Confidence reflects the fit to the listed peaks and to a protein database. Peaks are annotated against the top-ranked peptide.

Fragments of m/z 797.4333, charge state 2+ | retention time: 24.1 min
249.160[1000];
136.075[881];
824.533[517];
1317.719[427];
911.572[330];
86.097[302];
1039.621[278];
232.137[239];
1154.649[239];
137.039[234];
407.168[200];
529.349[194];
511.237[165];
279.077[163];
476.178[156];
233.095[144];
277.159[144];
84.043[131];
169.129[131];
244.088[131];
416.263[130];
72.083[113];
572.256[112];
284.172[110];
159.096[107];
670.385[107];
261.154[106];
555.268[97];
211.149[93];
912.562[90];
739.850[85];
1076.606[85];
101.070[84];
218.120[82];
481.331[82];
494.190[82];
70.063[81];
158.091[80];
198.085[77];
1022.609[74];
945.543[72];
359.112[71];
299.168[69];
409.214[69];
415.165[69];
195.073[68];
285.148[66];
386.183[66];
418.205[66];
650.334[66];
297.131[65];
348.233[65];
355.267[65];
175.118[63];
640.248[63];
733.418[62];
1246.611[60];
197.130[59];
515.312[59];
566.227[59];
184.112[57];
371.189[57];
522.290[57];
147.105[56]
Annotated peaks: 175.118: y1 | 232.137: y2 | 416.263: y4 | 529.349: y5 | 824.533: y8 | 911.572: y9 | 1039.621: y10 | 1154.649: y11 | 1317.719: y12 | 277.159: b2 | 158.091: y1-NH3 | 1022.609: y10-NH3 | 249.160: a2 | 197.130: internal-PV | 244.088: internal-DQ | 494.190: internal-YDQS | 70.063: imm. P | 72.083: imm. V | 84.043: imm. Q-NH3 | 86.097: imm. L/I | 101.070: imm. Q | 136.075: imm. Y | 912.562: y9 isotope
Best hit: YIYDQSPVVIALGR
Estimated confidence: very strong, 99%
Elemental formula: C74H116N18O21
Mass error: -2.6 ppm
Intensity explained: 60%
Protein match: Mitochondrial-processing peptidase subunit beta (LOC100579052, A0A7M7GJS1)
Protein's organism: Apis mellifera
Precursor neutral mass: 1592.852 Da

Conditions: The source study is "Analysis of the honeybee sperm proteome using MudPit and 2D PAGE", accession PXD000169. Sample source (organism): Apis mellifera. Proteolytic enzyme: trypsin.